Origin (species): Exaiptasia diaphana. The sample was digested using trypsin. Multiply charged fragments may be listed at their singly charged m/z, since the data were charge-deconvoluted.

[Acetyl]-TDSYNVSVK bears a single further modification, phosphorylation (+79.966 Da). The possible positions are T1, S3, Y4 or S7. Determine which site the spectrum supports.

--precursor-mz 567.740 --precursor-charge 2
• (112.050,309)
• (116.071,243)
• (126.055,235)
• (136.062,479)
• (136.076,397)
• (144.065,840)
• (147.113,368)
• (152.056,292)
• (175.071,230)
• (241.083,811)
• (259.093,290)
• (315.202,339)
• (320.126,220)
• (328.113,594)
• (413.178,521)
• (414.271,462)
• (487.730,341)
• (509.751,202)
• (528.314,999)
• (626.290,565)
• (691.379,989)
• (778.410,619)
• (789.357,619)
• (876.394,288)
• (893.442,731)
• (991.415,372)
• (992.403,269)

Fits S7, not Y4: y3 at 413.178 and y5 at 626.290. Fits S7, not S3: y3 at 413.178, y5 at 626.290 and y6 at 789.357. When tested against b1 at 144.065, y5 at 626.290 and y6 at 789.357, the placement at S7 holds and the placement at T1 does not. S7 is the modified position, so the peptide reads [Acetyl]-TDSYNVS[Phospho]VK.

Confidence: 0.99
Peak annotations:
116.071 a1
136.076 immonium Y
144.065 b1
147.113 y1
241.083 b2-H2O
259.093 b2
315.202 y3-H3PO4
328.113 b3-H2O
413.178 y3
414.271 y4-H3PO4
528.314 y5-H3PO4
626.290 y5
691.379 y6-H3PO4
778.410 y7-H3PO4
789.357 y6
876.394 y7
893.442 y8-H3PO4
991.415 y8